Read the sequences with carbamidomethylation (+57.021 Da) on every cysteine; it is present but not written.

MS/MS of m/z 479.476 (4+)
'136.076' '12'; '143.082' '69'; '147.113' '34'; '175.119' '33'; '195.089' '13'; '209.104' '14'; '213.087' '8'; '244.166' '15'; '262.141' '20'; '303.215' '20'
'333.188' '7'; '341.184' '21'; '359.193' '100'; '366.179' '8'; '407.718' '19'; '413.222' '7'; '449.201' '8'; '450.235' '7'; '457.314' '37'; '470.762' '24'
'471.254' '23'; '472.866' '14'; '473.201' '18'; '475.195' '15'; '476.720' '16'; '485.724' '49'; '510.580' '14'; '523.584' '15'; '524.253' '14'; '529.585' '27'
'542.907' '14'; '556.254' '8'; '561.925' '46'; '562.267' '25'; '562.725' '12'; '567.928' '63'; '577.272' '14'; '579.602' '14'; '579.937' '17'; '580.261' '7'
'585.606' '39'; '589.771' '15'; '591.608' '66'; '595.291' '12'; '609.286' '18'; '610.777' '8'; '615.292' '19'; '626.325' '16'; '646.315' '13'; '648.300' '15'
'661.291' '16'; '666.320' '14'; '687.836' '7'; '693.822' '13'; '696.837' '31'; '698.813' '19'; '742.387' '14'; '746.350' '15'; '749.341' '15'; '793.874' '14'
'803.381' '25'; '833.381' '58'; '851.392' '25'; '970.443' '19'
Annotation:
y1+ 147.113
y2+ 262.141
y3+ 359.193
y6+ 746.350
y7+ 833.381
y8+ 970.443
y8++ 485.724
y10++ 589.771
y11++ 646.315
y12++ 696.837
y13+++ 510.580
y14++ 793.874
y14+++ 529.585
y15++ 851.392
y15+++ 567.928
y16+++ 591.608
y17+++ 615.292
b2+ 143.082
y3-H2O+ 341.184
y8-H2O++ 476.720
y12-H2O++ 687.836
GH internal 195.089
AH internal 209.104
PD internal 213.087
HSYS internal 475.195
immonium Y 136.076
First choice: AAADGHTIAHHSYSHPDK [near certain, 99%]
Modified residues: none | Theoretical neutral mass: 1913.8769 Da | Explained intensity: 54% | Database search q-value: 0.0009

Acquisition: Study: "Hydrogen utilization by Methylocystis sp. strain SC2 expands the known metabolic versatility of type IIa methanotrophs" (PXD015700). Source organism: Methylocystis hydrogenophila. Experimental condition: strain: SC2; material: cells. The proteins were cleaved with trypsin. Run on Q Exactive.